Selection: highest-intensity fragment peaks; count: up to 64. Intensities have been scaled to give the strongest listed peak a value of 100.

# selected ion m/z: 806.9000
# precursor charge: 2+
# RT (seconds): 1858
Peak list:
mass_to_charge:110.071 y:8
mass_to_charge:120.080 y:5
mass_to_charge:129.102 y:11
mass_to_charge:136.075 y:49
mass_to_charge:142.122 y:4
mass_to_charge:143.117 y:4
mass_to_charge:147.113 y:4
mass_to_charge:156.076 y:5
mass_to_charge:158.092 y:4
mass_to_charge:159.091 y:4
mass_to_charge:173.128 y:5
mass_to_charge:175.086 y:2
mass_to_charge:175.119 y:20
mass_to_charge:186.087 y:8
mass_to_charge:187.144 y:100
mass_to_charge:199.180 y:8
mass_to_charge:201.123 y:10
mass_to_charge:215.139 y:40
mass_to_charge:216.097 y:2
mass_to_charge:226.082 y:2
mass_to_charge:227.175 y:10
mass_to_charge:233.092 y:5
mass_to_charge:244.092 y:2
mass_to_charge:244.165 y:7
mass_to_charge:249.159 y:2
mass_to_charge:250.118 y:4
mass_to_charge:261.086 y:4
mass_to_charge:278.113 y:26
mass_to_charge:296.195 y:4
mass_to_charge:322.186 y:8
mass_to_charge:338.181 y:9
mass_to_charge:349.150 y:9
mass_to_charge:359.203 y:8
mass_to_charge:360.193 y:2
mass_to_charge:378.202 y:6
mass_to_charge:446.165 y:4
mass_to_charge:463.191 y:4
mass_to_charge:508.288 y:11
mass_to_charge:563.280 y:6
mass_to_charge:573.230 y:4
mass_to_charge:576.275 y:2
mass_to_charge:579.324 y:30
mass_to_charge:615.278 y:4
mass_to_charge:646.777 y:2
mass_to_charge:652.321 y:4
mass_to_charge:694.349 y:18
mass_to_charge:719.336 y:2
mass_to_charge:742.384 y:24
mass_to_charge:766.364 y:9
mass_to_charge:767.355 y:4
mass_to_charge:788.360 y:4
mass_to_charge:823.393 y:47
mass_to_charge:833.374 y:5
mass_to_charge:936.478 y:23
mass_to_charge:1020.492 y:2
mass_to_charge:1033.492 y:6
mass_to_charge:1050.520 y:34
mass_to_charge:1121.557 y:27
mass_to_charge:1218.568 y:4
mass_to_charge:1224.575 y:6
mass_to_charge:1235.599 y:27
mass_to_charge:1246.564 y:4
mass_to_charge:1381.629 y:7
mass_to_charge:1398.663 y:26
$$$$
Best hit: TIYNANIEDAGIYR
How sure: near certain
Alternatives: none in contention
PTMs: none
Calculated monoisotopic mass: 1611.7893 Da
Error: -2.4 ppm
Bonds covered: 11 of 13
Protein match: Neural cell adhesion molecule 2 (NCAM2, O15394)
Taxon: Homo sapiens
Observed mass: 1611.785 Da
Order taken from the database: T1-I2, G11-I12
Matched peaks:
m/z 187.14: a2
m/z 136.08: imm. Y
m/z 823.39: y7
m/z 215.14: b2
m/z 1050.52: y9
m/z 579.32: y5
m/z 1121.56: y10
m/z 1235.60: y11
m/z 278.11: internal YN
m/z 1398.66: y12
m/z 936.48: y8
m/z 175.12: y1
m/z 694.35: y6
m/z 508.29: y4
m/z 349.15: internal YNA
m/z 338.18: y2
m/z 186.09: internal NA
m/z 1381.63: y12-NH3
m/z 378.20: b3
m/z 1033.49: y9-NH3
m/z 563.28: b5
m/z 250.12: internal YN-CO
m/z 1218.57: y11-NH3
m/z 463.19: internal YNAN
m/z 158.09: y1-NH3
m/z 244.09: internal DAG
m/z 360.19: b3-H2O

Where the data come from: Organism(s): Homo sapiens. Conditions of this sample: material: urine; clinical group: healthy; extract: protein fraction (ultrafiltration retentate, digested); fraction: fraction 3-5; method: LC-MS/MS, Q Exactive. Fragmentation | HCD.